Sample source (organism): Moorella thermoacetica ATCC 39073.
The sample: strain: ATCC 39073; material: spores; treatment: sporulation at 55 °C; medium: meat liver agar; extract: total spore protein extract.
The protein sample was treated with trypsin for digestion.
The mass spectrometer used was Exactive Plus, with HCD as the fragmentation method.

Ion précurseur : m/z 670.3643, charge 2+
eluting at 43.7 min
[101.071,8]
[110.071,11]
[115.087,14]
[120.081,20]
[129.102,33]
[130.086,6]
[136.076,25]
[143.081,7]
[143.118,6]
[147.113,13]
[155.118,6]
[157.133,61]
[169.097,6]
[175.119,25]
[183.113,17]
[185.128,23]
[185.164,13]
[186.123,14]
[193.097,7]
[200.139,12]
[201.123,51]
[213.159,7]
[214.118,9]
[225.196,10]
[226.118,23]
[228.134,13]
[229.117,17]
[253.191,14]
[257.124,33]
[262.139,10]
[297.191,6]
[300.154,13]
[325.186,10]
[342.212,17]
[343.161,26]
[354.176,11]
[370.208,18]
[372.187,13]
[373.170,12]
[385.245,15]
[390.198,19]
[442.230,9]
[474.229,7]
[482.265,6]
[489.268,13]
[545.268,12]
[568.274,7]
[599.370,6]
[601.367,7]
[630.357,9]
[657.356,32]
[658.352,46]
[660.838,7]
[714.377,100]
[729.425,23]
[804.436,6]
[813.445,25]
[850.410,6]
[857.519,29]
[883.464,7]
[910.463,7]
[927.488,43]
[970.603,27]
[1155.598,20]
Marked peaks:
147.11	y1 +K
262.14	y2 +D
390.20	y3 +Q
489.27	y4 +V
657.36	y6 +PA
714.38	y7 +G
813.45	y8 +V
927.49	y9 +N
1155.60	y11 +DL
185.13	b2 +AL
300.15	b3 +D
129.10	y1-H2O
130.09	y1-NH3
372.19	y3-H2O
373.17	y3-NH3
910.46	y9-NH3
157.13	a2
226.12	int GPA
325.19	int VGPA
343.16	int DLN
442.23	int DLNV
101.07	imm Q
Peptide call: ALDLNVGPAVQDK 99%
Elemental formula: C58H98N16O20
Precursor mass error: -0.2 ppm
Share of listed intensity explained: 46%
Cleavages seen: 10 of 12
Stretches of unproven order: A1-L2, P8-A9
Probably co-isolated: AANILKQEILAR, charge 2, m/z 670.41; its peaks: b2 143.08, y1 175.12, b3 257.12, b4 370.21, y5 601.37, y6 729.43, y7 857.52, y8 970.60